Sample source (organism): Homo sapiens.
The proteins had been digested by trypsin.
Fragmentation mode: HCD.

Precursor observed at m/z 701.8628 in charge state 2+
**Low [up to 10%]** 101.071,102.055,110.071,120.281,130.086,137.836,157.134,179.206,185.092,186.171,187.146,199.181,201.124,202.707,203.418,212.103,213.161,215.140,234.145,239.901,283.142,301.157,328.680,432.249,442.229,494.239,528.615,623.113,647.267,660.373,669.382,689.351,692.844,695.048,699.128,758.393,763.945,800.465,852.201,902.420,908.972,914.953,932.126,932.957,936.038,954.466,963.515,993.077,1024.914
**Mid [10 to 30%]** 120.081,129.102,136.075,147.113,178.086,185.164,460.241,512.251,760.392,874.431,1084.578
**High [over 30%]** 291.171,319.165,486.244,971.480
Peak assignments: y1 (147.113) | y2 (234.145) | y4 (460.241) | y6 (689.351) | y7 (760.392) | y8 (874.431) | y9 (971.480) | y9²⁺ (486.244) | y10 (1084.578) | b2 (319.165) | b3 (432.249) | y1-H2O (129.102) | y1-NH3 (130.086) | y4-H2O (442.229) | y9-NH3 (954.466) | b2-H2O (301.157) | a1 (178.086) | a2 (291.171) | int. PN (212.103) | int. PNA (283.142) | int. PNATQ (512.251) | Q immonium (101.071) | E immonium (102.055) | Y immonium (136.075)
Suggested sequence: [+42.0106]-YLIPNATQPESK
Probability correct: 0.99
Close rivals: -
Chemical formula: C63H99N15O21
Monoisotopic mass: 1401.7140 Da
Explained intensity: 71%
Neutral mass: 1401.711 Da
Order taken from the database: Y1-L2, T7-Q8, P9-E10